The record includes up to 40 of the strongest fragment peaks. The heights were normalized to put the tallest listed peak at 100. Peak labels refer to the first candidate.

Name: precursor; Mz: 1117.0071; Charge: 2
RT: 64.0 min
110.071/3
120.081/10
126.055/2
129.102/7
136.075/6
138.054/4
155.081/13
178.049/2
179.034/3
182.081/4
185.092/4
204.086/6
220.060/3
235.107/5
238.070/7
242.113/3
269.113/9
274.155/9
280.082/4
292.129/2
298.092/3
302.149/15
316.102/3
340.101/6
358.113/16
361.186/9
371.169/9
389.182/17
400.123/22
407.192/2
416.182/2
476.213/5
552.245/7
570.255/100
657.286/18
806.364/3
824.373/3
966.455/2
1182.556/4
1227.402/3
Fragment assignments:
- immonium F, 120.081
- immonium Y, 136.075
- internal-PG, 155.081
- y1, 182.081
- b2-H2O, 185.092
- internal-FS, 235.107
- internal-SPG, 242.113
- y2, 269.113
- internal-GFS, 292.129
- internal-PGF, 302.149
- internal-SPGF, 389.182
- y3, 416.182
- y5-H2O, 552.245
- y5, 570.255
- y6, 657.286
- b9-H2O, 806.364
- b9, 824.373
Sequence: TTSGYSGGLSSSYGGLTSPGFSY
Assignment confidence: probable
Mods: none
Molecular formula: C98H141N23O37
Theoretical neutral mass: 2231.9859 Da
Explained intensity: 63%
Bond coverage: 6 of 22
Source protein: Keratin, type II cytoskeletal 8 (Krt8, P11679)
Protein positions: 421-443
Protein's organism: Mus musculus
Precursor neutral mass: 2232.000 Da
Residues the ladder does not order: T1-L9, S10-T17, P19-G20

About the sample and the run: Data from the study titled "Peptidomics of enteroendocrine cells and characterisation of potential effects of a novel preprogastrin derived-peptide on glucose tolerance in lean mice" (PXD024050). Sample from Mus musculus. FACS-sorted cells or tissue homogenised in 6 M guanidine HCl, 80% acetonitrile precipitation, HLB µElution SPE, reduction and alkylation; nano-flow LC-MS/MS on Q Exactive Plus, data-dependent acquisition, PEAKS identification. Prep note: protease digestion skipped.